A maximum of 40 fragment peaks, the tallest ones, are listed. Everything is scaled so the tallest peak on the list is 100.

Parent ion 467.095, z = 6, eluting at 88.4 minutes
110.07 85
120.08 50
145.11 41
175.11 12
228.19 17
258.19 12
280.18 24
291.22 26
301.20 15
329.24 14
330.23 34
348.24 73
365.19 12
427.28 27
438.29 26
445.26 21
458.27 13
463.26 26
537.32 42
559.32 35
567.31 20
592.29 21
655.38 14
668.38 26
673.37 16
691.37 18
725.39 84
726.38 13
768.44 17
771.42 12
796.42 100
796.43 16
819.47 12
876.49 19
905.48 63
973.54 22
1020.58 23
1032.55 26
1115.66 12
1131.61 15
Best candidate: (itraq4)-LAHAMGAHVVLFTTSPGK(itraq4)VEDGK(itraq4) (confidence 0.99)
Calculated mass: 2796.5322 Da
Matched intensity: 62%
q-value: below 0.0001
Observed mass: 2796.526 Da
Residues the ladder does not order: A2-A4, H8-V9, L11-S15, G17-K18
What each peak is:
ion	m/z
imm. H	110.07
b1+	258.19
y1+	291.22
y2+	348.24
internal-GAHV	365.19
internal-PGK(itraq4)	427.28
a3+	438.29
y3-H2O+	445.26
y3+	463.26
b4+	537.32
y8++	559.32
y4+	592.29
b5+	668.38
y5-H2O+	673.37
y5+	691.37
b6+	725.39
b7+	796.42
y7+	1020.58
b9+	1032.55
b10+	1131.61

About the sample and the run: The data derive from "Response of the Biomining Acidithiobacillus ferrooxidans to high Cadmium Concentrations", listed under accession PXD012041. Sampled organism(s): Acidithiobacillus ferrooxidans ATCC 53993. Recorded for this sample: strain: ATCC 53993; material: cells; itraq mix: control (114), adapted to 100 mM CdSO4 (115), 60 min shock in 75 mM CdSO4 (116). Proteolysis was carried out with trypsin. Acquisition instrument: TripleTOF 5600.